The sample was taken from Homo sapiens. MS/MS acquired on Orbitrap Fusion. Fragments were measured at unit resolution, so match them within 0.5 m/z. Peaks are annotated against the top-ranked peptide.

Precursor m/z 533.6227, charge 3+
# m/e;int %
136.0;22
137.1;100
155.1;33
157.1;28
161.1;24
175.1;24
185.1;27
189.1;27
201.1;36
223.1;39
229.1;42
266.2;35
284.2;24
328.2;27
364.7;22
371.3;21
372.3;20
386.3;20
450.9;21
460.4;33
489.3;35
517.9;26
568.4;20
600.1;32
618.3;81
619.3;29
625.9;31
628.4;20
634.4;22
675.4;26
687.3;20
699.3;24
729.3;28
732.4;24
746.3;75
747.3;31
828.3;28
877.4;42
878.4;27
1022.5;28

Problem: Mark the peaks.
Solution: 155.1: y1+ +K[+8.0142], 284.2: y2+ +E, 628.4: y6+, 699.3: y7+ +A, 828.3: y8+ +E, 1022.5: y10+ +GH, 568.4: y11++ +L, 618.3: y12++ +V, 634.4: b6+, 386.3: b7++ +H, 450.9: b8++ +E, 137.1: y1-H2O+

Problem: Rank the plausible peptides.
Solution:
1. K[+8.0142]PMVLGHEASGTVEK[+8.0142]: near certain, 99%

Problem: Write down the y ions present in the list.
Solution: y1, y2, y6, y7, y8, y10, y11 and y12.

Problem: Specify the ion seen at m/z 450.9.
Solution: For m/z 450.9, the assignment is b8++: the first 8 residues (KPMVLGHE), charge 2+.

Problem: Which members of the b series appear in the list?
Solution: b6, b7 and b8.

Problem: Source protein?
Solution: Sorbitol dehydrogenase (SORD, Q00796), residues 64 to 78.